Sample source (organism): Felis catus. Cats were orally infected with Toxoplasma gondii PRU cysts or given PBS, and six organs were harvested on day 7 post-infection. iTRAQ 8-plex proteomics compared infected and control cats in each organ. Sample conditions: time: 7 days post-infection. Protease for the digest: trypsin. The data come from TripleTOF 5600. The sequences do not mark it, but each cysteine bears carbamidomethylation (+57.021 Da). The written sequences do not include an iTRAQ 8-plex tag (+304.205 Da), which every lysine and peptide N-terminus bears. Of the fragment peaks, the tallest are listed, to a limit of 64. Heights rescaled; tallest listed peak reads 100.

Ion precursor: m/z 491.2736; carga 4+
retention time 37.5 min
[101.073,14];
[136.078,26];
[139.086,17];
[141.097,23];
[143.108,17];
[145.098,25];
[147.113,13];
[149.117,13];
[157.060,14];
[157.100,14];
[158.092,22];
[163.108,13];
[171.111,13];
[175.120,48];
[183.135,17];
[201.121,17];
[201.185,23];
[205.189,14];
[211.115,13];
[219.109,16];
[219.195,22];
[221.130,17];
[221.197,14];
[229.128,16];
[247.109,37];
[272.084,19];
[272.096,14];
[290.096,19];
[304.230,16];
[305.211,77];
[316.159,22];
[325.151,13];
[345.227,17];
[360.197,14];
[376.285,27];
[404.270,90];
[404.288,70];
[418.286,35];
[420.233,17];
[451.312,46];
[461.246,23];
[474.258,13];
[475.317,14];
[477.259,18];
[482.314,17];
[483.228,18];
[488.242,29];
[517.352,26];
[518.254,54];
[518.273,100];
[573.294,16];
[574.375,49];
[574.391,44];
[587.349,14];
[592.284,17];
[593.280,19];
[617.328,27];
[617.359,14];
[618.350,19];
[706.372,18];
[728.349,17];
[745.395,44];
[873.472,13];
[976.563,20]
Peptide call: VIGLSSDLQQVGGASAR
Match confidence: 0.99
Modified residues: only the fixed ones; Chemical formula: C76[13C]7H144N25[15N]O28; Mass error: -10.0 ppm; Bonds covered: 8 of 16; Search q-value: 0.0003; Protein: Eukaryotic translation initiation factor 3 subunit F (EIF3F, A0ABI7ZN40); Residues: 274-290; Protein's organism: Felis catus; Precursor neutral mass: 1961.065 Da
Ion assignments: y1-NH3 = 158.09, y1 = 175.12, y2-NH3 = 229.13, int. SSD = 290.10, y3-NH3 = 316.16, a1 = 376.29, b1 = 404.29, y5 = 461.25, y6 = 518.27, b3 = 574.39, y7 = 617.33, y8 = 745.40, b7 = 976.56